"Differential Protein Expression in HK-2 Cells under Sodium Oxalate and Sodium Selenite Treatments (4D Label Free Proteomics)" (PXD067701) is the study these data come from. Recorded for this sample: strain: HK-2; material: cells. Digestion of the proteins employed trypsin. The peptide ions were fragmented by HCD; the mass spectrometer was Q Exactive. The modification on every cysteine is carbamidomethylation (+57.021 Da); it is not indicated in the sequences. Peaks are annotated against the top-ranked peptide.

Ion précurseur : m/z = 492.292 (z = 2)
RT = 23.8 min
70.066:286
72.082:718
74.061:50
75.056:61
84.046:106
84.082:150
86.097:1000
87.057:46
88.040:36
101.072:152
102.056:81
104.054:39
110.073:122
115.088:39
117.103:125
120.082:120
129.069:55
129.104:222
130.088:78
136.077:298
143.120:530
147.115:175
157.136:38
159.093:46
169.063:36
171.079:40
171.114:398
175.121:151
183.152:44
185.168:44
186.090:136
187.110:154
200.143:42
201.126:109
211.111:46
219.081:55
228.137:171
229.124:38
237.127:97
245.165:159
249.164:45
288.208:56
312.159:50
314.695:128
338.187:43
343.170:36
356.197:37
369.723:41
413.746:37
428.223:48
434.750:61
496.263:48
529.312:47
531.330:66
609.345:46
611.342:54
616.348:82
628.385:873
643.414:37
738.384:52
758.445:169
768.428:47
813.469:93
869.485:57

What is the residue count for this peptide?
10 residues in total.

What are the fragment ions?
175.121 [y1 +R]; 288.208 [y2 +L]; 531.330 [y5 +GSV]; 628.385 [y6 +P]; 314.695 [y6^2+]; 813.469 [y8 +GQ]; 171.114 [b2 +GL]; 228.137 [b3 +G]; 356.197 [b4 +Q]; 369.723 [y7-18^2+]; 338.187 [b4-18]; 143.120 [a2]; 200.143 [a3]; 186.090 [int. GQ]; 187.110 [int. SV]; 70.066 [immonium P]; 72.082 [immonium V]; 84.046 [immonium Q-17]; 86.097 [immonium L/I]; 101.072 [immonium Q]

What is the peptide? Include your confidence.
* GLGQPGSVLR (0.98)

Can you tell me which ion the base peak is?
m/z 86.097 is immonium L/I: the immonium ion of leucine or isoleucine.

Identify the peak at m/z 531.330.
m/z 531.330, ion y5, the last 5 residues (GSVLR), charge 1+.

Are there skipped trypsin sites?
No missed sites.